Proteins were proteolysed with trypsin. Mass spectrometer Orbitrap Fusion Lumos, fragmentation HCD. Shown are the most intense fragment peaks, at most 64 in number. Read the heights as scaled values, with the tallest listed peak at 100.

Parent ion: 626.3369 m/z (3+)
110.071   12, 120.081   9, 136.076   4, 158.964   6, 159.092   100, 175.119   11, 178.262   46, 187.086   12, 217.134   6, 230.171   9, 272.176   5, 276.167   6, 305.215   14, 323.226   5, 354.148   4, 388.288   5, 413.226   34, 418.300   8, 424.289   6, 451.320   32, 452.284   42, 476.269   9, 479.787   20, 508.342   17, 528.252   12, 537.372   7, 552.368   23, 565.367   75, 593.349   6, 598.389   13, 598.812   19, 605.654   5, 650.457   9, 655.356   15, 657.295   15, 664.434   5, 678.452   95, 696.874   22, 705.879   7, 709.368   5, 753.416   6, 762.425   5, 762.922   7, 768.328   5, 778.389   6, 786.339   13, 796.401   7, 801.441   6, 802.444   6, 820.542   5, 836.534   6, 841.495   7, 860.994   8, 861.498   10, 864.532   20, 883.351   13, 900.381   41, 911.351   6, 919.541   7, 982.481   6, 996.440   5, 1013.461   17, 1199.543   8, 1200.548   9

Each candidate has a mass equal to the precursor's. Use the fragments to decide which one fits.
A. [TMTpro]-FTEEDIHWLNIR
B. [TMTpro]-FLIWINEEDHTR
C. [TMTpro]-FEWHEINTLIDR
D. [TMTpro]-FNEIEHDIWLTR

Answer: B
Matched ions (b and y): 2 for A, 13 for B, 2 for C and 3 for D.

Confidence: very high
Peak labels: [(175.119, "y1"), (276.167, "y2"), (413.226, "y3"), (528.252, "y4"), (657.295, "y5"), (786.339, "y6"), (900.381, "y7"), (1013.461, "y8"), (1199.543, "y9"), (452.284, "b1"), (565.367, "b2"), (678.452, "b3"), (864.532, "b4"), (768.328, "y6-H2O"), (883.351, "y7-NH3"), (996.440, "y8-NH3"), (424.289, "a1"), (537.372, "a2"), (650.457, "a3"), (836.534, "a4"), (110.071, "immonium H"), (120.081, "immonium F"), (159.092, "immonium W"), (305.215, "tag ion"), (1200.548, "y9 iso1")]